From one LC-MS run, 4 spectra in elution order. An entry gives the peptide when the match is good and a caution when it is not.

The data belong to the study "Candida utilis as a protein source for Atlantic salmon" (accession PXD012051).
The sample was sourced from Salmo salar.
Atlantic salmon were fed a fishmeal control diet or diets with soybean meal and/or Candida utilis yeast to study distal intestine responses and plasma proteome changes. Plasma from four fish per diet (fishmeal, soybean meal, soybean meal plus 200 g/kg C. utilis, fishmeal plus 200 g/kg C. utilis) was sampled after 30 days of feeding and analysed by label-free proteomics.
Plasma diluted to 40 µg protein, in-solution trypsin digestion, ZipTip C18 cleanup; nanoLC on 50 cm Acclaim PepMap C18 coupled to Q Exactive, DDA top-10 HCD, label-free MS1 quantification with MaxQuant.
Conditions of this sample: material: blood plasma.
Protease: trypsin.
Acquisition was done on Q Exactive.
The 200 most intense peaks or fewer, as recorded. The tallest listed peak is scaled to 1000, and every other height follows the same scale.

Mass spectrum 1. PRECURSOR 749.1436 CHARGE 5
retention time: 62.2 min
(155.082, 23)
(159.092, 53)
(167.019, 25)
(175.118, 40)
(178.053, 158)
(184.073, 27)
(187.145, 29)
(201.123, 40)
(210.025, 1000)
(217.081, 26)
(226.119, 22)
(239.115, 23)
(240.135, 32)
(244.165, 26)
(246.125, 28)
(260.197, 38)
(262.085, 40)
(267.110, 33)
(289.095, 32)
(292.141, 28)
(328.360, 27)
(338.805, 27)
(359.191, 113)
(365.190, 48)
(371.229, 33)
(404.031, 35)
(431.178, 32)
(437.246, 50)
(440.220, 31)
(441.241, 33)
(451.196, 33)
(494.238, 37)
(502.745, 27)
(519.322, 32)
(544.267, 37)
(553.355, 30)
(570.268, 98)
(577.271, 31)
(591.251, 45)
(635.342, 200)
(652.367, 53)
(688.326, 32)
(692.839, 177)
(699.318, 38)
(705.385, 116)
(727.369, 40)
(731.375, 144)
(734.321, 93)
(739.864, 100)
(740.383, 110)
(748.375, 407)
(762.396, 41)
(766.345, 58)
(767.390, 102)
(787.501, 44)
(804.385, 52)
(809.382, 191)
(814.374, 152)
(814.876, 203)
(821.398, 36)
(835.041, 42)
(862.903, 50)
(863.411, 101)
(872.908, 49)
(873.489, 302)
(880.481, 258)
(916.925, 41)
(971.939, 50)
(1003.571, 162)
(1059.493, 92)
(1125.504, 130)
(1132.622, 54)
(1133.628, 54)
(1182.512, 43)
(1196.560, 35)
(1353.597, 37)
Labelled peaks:
359.191  y3
292.141  y5++
809.382  y7
872.908  y15++
1059.493  y19++
155.082  b2
591.251  b6
971.939  y17-NH3++
159.092  Imm-W
Ranking:
#1 GPTSM(ox)TVLGVTC(cam)QSWSAQSPHQHTSFTPESHPDK with an M+3 precursor | tentative, 50%
#2 GPTSM(ox)TVLGVTC(cam)Q(deam)SWSAQSPHQHTSFTPESHPDK with an M+2 precursor | speculative, 5%
Precursor neutral mass: 3740.682 Da (M+3 peak)

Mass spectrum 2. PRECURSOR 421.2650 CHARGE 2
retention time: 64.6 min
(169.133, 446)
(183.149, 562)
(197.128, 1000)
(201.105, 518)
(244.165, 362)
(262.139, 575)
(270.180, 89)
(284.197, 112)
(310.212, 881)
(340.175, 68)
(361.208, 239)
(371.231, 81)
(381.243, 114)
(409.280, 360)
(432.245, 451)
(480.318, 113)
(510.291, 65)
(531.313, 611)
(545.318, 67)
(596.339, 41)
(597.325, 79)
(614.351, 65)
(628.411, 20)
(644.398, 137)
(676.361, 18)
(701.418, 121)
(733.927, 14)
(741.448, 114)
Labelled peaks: none
Ranking: unknown
Precursor neutral mass: 840.515 Da

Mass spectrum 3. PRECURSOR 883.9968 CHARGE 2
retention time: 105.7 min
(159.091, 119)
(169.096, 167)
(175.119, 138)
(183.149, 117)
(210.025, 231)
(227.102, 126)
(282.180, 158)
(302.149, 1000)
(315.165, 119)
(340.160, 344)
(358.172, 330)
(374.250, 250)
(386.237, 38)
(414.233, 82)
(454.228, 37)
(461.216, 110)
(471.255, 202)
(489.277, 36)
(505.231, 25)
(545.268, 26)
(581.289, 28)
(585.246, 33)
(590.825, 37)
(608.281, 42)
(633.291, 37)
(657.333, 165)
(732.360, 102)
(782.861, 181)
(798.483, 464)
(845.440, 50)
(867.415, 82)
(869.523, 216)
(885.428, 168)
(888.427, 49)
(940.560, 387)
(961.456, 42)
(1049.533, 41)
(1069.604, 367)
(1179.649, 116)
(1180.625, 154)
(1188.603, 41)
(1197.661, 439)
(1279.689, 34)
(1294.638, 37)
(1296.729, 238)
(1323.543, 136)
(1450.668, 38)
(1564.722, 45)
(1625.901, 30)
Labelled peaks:
175.119  y1
374.250  y3
489.277  y4
798.483  y7
869.523  y8
940.560  y9
1069.604  y10
1197.661  y11
1296.729  y12
358.172  b4
471.255  b5
1179.649  b12
1180.625  y11-NH3
590.825  y11-NH3++
1279.689  y12-NH3
340.160  b4-H2O
1049.533  b11-NH3
169.096  int AP
282.180  int APL
315.165  int DKA
414.233  int VDKA
Ranking:
#1 (carb)-IGSGLVQEAAPLVDKAR | fair, 80%
Precursor neutral mass: 1765.979 Da

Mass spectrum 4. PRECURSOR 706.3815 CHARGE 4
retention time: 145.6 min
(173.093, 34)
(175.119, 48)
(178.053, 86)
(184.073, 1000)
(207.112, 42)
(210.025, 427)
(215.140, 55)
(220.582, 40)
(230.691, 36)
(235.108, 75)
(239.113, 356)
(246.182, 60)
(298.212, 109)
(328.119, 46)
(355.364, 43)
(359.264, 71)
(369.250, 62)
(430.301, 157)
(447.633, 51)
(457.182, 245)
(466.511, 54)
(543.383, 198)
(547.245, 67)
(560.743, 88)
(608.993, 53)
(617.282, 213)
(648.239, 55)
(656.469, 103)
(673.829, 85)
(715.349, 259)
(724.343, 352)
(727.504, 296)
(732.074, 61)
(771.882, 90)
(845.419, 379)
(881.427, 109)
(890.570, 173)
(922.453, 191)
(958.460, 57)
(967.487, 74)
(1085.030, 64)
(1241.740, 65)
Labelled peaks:
246.182  y2
359.264  y3
430.301  y4
543.383  y5
656.469  y6
727.504  y7
890.570  y8
239.113  b2
457.182  b3
560.743  b9++
617.282  b10++
673.829  b11++
724.343  b12++
845.419  b14++
715.349  b12-H2O++
771.882  b13-H2O++
922.453  b16-H2O++
958.460  b17-NH3++
173.093  int AT
207.112  int AY-CO
215.140  int LT
235.108  int AY
298.212  int ALL
369.250  int ALLA
Ranking:
#1 THW(diox)PVSENHLLTLEATAYALLALVK | good, 90%
Formula: C130H204N32O38
Share of listed intensity explained: 61%
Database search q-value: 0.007
From protein: Complement C3 isoform X1 (LOC106564830, A0A1S3L7F1)
Protein positions: 1207-1231
Precursor neutral mass: 2821.497 Da